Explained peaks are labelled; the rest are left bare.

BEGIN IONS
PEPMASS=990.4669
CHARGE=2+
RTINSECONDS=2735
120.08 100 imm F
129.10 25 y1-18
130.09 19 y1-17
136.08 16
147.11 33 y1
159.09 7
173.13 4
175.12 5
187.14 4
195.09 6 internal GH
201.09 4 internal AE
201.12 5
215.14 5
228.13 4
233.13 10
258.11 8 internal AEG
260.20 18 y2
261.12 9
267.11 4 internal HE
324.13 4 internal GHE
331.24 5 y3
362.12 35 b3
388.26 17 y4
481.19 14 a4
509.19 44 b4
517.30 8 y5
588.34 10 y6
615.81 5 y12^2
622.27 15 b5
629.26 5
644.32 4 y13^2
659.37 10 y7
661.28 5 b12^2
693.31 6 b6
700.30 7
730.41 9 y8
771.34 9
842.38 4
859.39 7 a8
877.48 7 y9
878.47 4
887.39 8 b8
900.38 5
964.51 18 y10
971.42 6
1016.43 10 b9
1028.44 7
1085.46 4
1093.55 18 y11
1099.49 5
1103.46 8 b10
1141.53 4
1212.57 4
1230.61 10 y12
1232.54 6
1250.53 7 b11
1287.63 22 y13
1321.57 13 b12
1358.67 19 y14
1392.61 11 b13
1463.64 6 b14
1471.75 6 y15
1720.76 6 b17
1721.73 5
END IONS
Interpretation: C(pyrocam)FAFLAGHESFAAAEGAIK
Chance of being right: 70%
Other contenders: n/a
Measured neutral mass: 1978.919 Da

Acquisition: The proteins had been digested by trypsin. Fragmentation by HCD; spectra measured on Q Exactive HF.